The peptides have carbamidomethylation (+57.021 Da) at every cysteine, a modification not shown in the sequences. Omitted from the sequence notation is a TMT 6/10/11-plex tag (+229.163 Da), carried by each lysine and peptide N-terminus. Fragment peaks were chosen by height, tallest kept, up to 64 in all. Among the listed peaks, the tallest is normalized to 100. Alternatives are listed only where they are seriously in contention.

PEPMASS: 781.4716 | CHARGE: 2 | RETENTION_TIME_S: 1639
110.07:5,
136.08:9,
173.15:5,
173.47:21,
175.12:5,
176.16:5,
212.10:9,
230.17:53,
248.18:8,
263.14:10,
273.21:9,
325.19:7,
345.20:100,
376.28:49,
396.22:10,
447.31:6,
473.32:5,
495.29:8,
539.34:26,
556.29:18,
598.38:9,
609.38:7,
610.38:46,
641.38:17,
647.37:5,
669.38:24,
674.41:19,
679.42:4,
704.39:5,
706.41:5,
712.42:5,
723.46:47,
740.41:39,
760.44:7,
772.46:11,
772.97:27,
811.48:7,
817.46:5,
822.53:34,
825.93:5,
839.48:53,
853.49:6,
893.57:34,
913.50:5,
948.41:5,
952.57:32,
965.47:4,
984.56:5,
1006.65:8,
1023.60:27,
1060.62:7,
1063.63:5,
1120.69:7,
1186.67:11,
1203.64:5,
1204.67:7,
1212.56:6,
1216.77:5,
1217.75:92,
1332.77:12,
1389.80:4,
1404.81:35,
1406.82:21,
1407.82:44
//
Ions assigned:
- y1+, 376.28
- y2+, 539.34
- y3+, 610.38
- y4+, 723.46
- y5+, 822.53
- y6+, 893.57
- y7+, 1006.65
- y8+, 1120.69
- y9+, 1217.75
- y9++, 609.38
- b1+, 345.20
- b3+, 556.29
- b4+, 669.38
- b5+, 740.41
- b6+, 839.48
- b7+, 952.57
- b8+, 1023.60
- b9+, 1186.67
- a4+, 641.38
- a5+, 712.42
- precursor-H2O++, 772.46
- precursor-NH3++, 772.97
- internal PN, 212.10
- internal PNL, 325.19
- internal PNLA, 396.22
- internal PNLAV, 495.29
- immonium Y, 136.08
- whole tag, 230.17
Plausible peptides:
  DPNLAVIAYK (confidence 0.99)
Mods: only the fixed ones
Calculated mass: 1560.9281 Da
Intensity explained: 71%
Bond coverage: 9 of 9
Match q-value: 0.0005
Source protein: Clathrin heavy chain (CHLRE_02g101400v5, A0A2K3E2B8)
Location: 924-933
Organism: Chlamydomonas reinhardtii

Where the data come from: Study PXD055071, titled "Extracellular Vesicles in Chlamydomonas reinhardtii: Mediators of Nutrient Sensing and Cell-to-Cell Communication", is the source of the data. The specimen is from Chlamydomonas reinhardtii. Sample conditions: material: extracellular vesicles from culture medium. Proteins were digested with trypsin. Tandem mass spectra were obtained on Orbitrap Fusion by means of HCD fragmentation.